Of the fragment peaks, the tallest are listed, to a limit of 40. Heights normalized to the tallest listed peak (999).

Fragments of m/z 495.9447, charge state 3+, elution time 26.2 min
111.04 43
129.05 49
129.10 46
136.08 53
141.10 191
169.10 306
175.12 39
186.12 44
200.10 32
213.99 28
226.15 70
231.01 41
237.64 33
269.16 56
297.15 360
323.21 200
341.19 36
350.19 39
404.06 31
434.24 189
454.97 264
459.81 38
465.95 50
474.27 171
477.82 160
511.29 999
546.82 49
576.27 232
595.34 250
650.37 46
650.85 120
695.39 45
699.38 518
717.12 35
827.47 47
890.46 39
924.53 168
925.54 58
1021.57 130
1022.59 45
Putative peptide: PAQPAPPKPQPTTR, 0.99
Formula: C66H108N20O19
Calculated mass: 1484.8100 Da
Intensity explained: 76%
Bond coverage: 9 of 13
Protein: Coagulation factor XII (F12, P00748)
Location: 317-330
Protein's organism: Homo sapiens
Fragment assignments: 141.10 a_2; 169.10 b_2; 175.12 y_1; 200.10 int AQ; 226.15 int PK; 237.64 y_4++; 269.16 a_3; 297.15 b_3; 323.21 int PPK; 341.19 y_6-H2O++; 350.19 y_6++; 434.24 b_9-NH3++; 474.27 y_4; 511.29 y_9++; 546.82 y_10++; 595.34 y_11++; 650.37 y_12-H2O++; 650.85 y_12-NH3++; 699.38 y_6; 827.47 y_7; 924.53 y_8; 1021.57 y_9

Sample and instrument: Species sampled: Homo sapiens. Method used for fragmentation: HCD.